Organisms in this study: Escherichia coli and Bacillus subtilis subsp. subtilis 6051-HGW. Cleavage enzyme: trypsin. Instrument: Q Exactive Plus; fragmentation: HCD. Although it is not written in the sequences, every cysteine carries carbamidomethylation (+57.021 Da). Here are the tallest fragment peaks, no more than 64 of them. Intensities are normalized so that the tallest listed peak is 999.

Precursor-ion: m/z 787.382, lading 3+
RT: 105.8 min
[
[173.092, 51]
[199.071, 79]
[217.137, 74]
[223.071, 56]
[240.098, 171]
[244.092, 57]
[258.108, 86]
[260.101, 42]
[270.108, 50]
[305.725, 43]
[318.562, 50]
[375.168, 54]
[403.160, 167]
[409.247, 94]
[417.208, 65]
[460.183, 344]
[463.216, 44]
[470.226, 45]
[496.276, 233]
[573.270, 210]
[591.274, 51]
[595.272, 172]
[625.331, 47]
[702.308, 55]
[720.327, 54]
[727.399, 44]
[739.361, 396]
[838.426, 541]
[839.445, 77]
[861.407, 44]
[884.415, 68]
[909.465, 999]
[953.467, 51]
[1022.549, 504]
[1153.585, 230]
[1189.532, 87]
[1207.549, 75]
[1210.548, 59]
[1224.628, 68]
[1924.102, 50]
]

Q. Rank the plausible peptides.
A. EQYGLESIDTAMIAVNESYVK
Confidence: confident

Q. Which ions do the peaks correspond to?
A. int. TA (173.09) | b2-H2O (240.10) | int. NE (244.09) | b2 (258.11) | b3-H2O (403.16) | y3 (409.25) | b4-H2O (460.18) | int. YGLE (463.22) | y4 (496.28) | b5-H2O (573.27) | b5 (591.27) | b6-H2O (702.31) | b6 (720.33) | y6 (739.36) | y7 (838.43) | y8 (909.47) | y9 (1022.55) | y10 (1153.59) | b11-H2O (1189.53) | b11 (1207.55) | y11 (1224.63)

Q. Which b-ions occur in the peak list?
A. b2, b5, b6 and b11.